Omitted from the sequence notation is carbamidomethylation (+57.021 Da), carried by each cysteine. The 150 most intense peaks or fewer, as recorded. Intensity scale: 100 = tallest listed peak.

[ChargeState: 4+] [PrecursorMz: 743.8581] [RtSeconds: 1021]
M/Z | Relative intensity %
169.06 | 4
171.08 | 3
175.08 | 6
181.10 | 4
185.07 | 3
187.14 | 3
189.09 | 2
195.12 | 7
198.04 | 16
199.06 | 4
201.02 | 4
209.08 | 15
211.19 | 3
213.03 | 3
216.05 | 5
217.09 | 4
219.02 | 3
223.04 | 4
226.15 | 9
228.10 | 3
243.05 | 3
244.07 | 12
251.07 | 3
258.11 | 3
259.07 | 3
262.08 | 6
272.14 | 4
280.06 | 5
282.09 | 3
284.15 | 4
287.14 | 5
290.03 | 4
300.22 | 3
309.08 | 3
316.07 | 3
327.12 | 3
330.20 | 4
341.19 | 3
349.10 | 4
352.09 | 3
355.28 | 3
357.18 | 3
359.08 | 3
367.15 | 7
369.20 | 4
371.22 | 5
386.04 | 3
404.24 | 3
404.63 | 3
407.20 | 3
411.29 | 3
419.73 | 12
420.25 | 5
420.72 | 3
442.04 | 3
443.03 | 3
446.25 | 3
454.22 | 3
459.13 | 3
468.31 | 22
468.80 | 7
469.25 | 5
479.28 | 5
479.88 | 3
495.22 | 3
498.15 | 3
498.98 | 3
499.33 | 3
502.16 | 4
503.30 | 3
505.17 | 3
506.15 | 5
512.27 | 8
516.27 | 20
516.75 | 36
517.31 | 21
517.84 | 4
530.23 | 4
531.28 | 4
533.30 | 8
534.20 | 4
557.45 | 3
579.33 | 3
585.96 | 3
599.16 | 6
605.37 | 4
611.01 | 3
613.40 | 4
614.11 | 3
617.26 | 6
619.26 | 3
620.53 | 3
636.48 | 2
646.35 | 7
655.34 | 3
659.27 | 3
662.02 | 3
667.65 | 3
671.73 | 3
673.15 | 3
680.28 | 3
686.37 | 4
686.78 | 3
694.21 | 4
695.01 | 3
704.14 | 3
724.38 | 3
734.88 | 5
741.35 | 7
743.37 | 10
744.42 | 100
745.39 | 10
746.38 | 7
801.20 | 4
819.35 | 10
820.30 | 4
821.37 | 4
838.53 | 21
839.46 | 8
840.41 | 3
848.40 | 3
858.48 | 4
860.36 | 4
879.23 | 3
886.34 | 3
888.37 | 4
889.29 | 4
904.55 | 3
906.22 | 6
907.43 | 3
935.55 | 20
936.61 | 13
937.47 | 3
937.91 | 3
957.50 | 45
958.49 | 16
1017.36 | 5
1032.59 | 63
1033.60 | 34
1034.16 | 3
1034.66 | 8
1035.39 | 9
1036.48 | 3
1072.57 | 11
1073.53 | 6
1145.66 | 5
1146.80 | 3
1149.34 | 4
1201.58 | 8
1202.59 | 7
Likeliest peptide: HAASYSSDSENQGSYSGVIPPPPGRGQVK, 0.99
Chemical formula: C127H194N38O45 | Theoretical neutral mass: 2971.4060 Da | Precursor mass error: -0.9 ppm | Intensity explained: 34% | Taxon: Homo sapiens
Annotation: 181.10 a2 | 209.08 b2 | 262.08 b3-H2O | 280.06 b3 | 367.15 b4 | 371.22 y7 2+ | 419.73 y8 2+ | 468.31 y9 2+ | 512.27 b5-H2O | 516.75 y10 2+ | 530.23 b5 | 599.16 b6-H2O | 617.26 b6 | 741.35 y7 | 819.35 b8 | 820.30 b8 iso1 | 838.53 y8 | 839.46 y8 iso1 | 888.37 b9-H2O | 935.55 y9 | 936.61 y9 iso1 | 1017.36 b10-H2O | 1032.59 y10 | 1033.60 y10 iso1 | 1035.39 b10 | 1036.48 b10 iso1 | 1145.66 y11 | 1146.80 y11 iso1

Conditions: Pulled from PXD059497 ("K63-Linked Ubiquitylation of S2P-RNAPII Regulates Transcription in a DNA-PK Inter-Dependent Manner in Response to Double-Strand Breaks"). Sample source (organism): Homo sapiens. The sample: strain: U2OS; material: cell lysate immunoprecipitate; treatment: neocarzinostatin; time: 2 h; antibody: S2P-RNAPII; extract: immunoprecipitation, on-bead digestion. The proteins had been digested by trypsin. Instrument: Orbitrap Fusion Lumos (fragmentation by HCD). Fragments were measured at unit resolution, so match them within 0.5 m/z.